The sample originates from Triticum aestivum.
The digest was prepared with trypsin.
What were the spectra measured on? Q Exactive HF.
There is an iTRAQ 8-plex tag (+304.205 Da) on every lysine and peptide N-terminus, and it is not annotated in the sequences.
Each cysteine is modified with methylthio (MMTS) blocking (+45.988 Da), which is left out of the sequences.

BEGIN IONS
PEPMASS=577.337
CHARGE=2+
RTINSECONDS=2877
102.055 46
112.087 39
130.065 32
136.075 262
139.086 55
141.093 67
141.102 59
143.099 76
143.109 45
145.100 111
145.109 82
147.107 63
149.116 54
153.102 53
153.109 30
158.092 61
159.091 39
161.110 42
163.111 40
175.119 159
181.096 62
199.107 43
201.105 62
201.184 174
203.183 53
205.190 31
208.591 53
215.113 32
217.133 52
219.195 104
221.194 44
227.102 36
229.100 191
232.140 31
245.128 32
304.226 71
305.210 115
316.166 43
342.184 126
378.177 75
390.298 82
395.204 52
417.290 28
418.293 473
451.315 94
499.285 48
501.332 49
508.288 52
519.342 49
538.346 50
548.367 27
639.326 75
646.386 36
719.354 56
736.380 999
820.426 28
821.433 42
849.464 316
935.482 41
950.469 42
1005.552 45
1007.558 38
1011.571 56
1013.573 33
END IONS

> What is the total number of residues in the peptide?
Length: 7 residues.

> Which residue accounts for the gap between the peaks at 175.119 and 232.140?
Subtraction gives 57.021, which matches the residue mass of glycine (G) (57.021).

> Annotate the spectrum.
| m/z | ion |
|---|---|
| 175.12 | y1 |
| 232.14 | y2 |
| 395.20 | y3 |
| 508.29 | y4 |
| 639.33 | y5 |
| 736.38 | y6 |
| 418.29 | b1 |
| 646.39 | b3 |
| 158.09 | y1-17 |
| 215.11 | y2-17 |
| 378.18 | y3-17 |
| 719.35 | y6-17 |
| 390.30 | a1 |
| 201.11 | internal PM-28 |
| 229.10 | internal PM |
| 342.18 | internal PMI |
| 112.09 | imm(R-17) |
| 136.08 | imm(Y) |
| 305.21 | intact tag |

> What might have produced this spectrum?
1. IPMIYGR, 0.99

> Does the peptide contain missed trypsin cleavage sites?
There are none.

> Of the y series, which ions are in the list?
y1, y2, y3, y4, y5 and y6.

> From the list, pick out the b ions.
b1 and b3.